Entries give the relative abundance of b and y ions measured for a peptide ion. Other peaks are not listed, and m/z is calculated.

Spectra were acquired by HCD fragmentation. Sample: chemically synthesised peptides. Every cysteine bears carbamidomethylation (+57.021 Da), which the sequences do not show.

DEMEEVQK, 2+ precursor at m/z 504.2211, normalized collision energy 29
147.113 : 10.89 = y1 / 245.077 : 69.92 = b2 / 275.171 : 14.00 = y2 / 316.666 : 0.22 = y5++ / 374.240 : 12.03 = y3
376.117 : 4.10 = b3 / 382.186 : 11.76 = y6++ / 503.282 : 21.92 = y4 / 505.160 : 2.32 = b4 / 632.325 : 53.71 = y5
634.202 : 2.88 = b5 / 733.271 : 1.29 = b6 / 763.365 : 100.00 = y6 / 892.408 : 0.85 = y7

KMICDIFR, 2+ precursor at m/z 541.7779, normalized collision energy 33
175.119 : 17.80 = y1 / 260.143 : 8.45 = b2 / 322.187 : 5.33 = y2 / 355.668 : 0.73 = y5++ / 373.227 : 6.08 = b3
412.210 : 2.38 = y6++ / 435.271 : 25.85 = y3 / 477.730 : 0.54 = y7++ / 533.257 : 22.63 = b4 / 550.298 : 12.83 = y4
648.284 : 4.12 = b5 / 710.329 : 54.30 = y5 / 761.368 : 1.83 = b6 / 823.413 : 100.00 = y6 / 908.437 : 1.49 = b7
954.454 : 89.11 = y7

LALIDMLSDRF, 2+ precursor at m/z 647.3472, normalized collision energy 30
166.086 : 10.94 = y1 / 185.128 : 56.10 = b2 / 298.213 : 52.64 = b3 / 322.187 : 10.08 = y2 / 411.297 : 3.79 = b4
437.214 : 3.89 = y3 / 498.745 : 2.76 = y8++ / 524.246 : 26.05 = y4 / 526.324 : 2.59 = b5 / 637.330 : 29.42 = y5
657.364 : 2.59 = b6 / 768.371 : 30.40 = y6 / 883.398 : 100.00 = y7 / 996.482 : 50.44 = y8 / 1109.566 : 23.35 = y9
1180.603 : 9.20 = y10

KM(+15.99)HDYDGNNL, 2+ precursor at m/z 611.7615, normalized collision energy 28
132.102 : 22.79 = y1 / 246.145 : 38.77 = y2 / 276.138 : 14.09 = b2 / 403.661 : 35.21 = b6++ / 413.197 : 25.49 = b3
432.171 : 27.49 = b7++ / 489.193 : 100.00 = b8++ / 528.224 : 47.58 = b4 / 546.214 : 52.78 = b9++ / 691.287 : 33.35 = b5
806.314 : 43.16 = b6 / 863.335 : 21.84 = b7 / 977.378 : 75.29 = b8 / 1091.421 : 16.06 = b9

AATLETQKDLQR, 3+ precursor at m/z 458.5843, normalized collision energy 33
143.081 : 54.20 = b2 / 175.119 : 24.65 = y1 / 244.129 : 11.85 = b3 / 303.178 : 10.76 = y2 / 330.195 : 9.09 = y5++
394.225 : 9.20 = y6++ / 416.262 : 27.71 = y3 / 444.749 : 41.19 = y7++ / 509.270 : 61.38 = y8++ / 531.289 : 48.93 = y4
565.812 : 54.10 = y9++ / 616.336 : 100.00 = y10++ / 651.854 : 31.71 = y11++ / 659.383 : 38.28 = y5 / 787.442 : 29.61 = y6
888.490 : 32.98 = y7 / 1017.532 : 29.59 = y8

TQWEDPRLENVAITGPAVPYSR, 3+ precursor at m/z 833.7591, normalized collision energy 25
230.114 : 37.43 = b2 / 395.216 : 21.78 = y7++ / 423.727 : 7.99 = y8++ / 522.267 : 42.46 = y4 / 635.297 : 11.06 = b10++
684.831 : 28.86 = b11++ / 720.349 : 78.86 = b12++ / 776.891 : 9.67 = b13++ / 789.425 : 100.00 = y7 / 827.415 : 46.24 = b14++
846.447 : 71.34 = y8 / 904.452 : 12.67 = b16++ / 920.507 : 34.69 = y17++ / 947.495 : 63.87 = y9 / 1042.542 : 8.56 = y19++
1060.579 : 23.99 = y10 / 1135.582 : 60.21 = y20++ / 1710.845 : 7.33 = b15

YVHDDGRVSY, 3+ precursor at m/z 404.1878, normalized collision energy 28
182.081 : 47.68 = y1 / 200.603 : 1.94 = b3++ / 258.116 : 3.57 = b4++ / 263.139 : 6.40 = b2 / 269.113 : 17.00 = y2
315.630 : 3.13 = b5++ / 422.191 : 36.13 = b7++ / 471.725 : 17.36 = b8++ / 474.712 : 100.00 = y8++ / 515.241 : 78.71 = b9++
524.246 : 87.45 = y9++ / 581.304 : 17.18 = y5 / 696.331 : 17.55 = y6 / 811.358 : 52.59 = y7 / 843.374 : 1.29 = b7
942.443 : 1.25 = b8 / 948.417 : 2.81 = y8

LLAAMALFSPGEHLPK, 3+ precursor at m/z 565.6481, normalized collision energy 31
147.113 : 23.25 = y1 / 227.175 : 100.00 = b2 / 244.166 : 60.35 = y2 / 298.213 : 31.84 = b3 / 357.250 : 8.20 = y3
369.250 : 9.24 = b4 / 389.216 : 47.19 = y7++ / 432.732 : 23.21 = y8++ / 494.309 : 7.43 = y4 / 500.290 : 7.73 = b5
506.267 : 16.03 = y9++ / 562.809 : 14.20 = y10++ / 571.327 : 19.47 = b6 / 598.327 : 20.00 = y11++ / 663.847 : 19.60 = y12++
680.373 : 16.25 = y6 / 684.411 : 9.27 = b7 / 699.366 : 12.05 = y13++ / 726.389 : 7.35 = b14++ / 734.884 : 37.74 = y14++
777.425 : 94.29 = y7 / 791.427 : 16.49 = y15++ / 864.457 : 77.98 = y8 / 1011.526 : 76.76 = y9 / 1124.610 : 20.13 = y10
1195.647 : 11.77 = y11

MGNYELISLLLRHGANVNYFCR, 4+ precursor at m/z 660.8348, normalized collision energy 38
175.119 : 25.37 = y1 / 189.069 : 19.42 = b2 / 303.112 : 23.60 = b3 / 482.218 : 21.97 = y3 / 533.289 : 4.76 = b14+++
607.318 : 5.09 = y15+++ / 619.280 : 6.43 = y10++ / 645.281 : 25.12 = y4 / 697.331 : 11.11 = y11++ / 753.873 : 25.81 = y12++
759.324 : 36.04 = y5 / 810.415 : 38.84 = y13++ / 866.957 : 21.86 = y14++ / 910.473 : 100.00 = y15++ / 967.015 : 47.83 = y16++
972.436 : 6.54 = y7 / 1023.557 : 39.53 = y17++ / 1088.078 : 19.96 = y18++ / 1100.494 : 9.51 = y9 / 1237.553 : 17.13 = y10

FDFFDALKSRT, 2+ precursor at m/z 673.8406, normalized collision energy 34
263.103 : 95.85 = b2 / 276.167 : 5.73 = y2 / 302.692 : 0.86 = y5++ / 338.211 : 7.03 = y6++ / 363.199 : 32.13 = y3
395.725 : 12.70 = y7++ / 410.171 : 52.69 = b3 / 469.259 : 34.89 = y8++ / 491.294 : 44.90 = y4 / 542.793 : 59.33 = y9++
557.239 : 1.22 = b4 / 600.306 : 24.85 = y10++ / 604.378 : 38.84 = y5 / 614.311 : 4.74 = b10++ / 672.266 : 3.46 = b5
675.415 : 75.24 = y6 / 743.304 : 3.25 = b6 / 790.442 : 100.00 = y7 / 937.510 : 66.16 = y8 / 1071.515 : 0.93 = b9
1084.579 : 29.15 = y9 / 1199.605 : 14.09 = y10

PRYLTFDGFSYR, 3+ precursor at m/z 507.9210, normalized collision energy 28
175.119 : 8.77 = y1 / 254.161 : 8.31 = b2 / 265.658 : 6.12 = b4++ / 286.645 : 8.75 = y4++ / 315.156 : 4.06 = y5++
316.182 : 19.10 = b5++ / 338.182 : 14.14 = y2 / 372.669 : 3.12 = y6++ / 389.716 : 6.44 = b6++ / 417.224 : 7.78 = b3
425.214 : 96.73 = y3 / 446.203 : 3.52 = y7++ / 447.229 : 35.96 = b7++ / 475.740 : 6.63 = b8++ / 530.309 : 42.41 = b4
572.283 : 28.37 = y4 / 629.304 : 100.00 = y5 / 631.356 : 70.95 = b5 / 744.331 : 82.37 = y6 / 778.425 : 18.99 = b6
891.400 : 17.15 = y7 / 893.452 : 12.92 = b7 / 950.473 : 21.30 = b8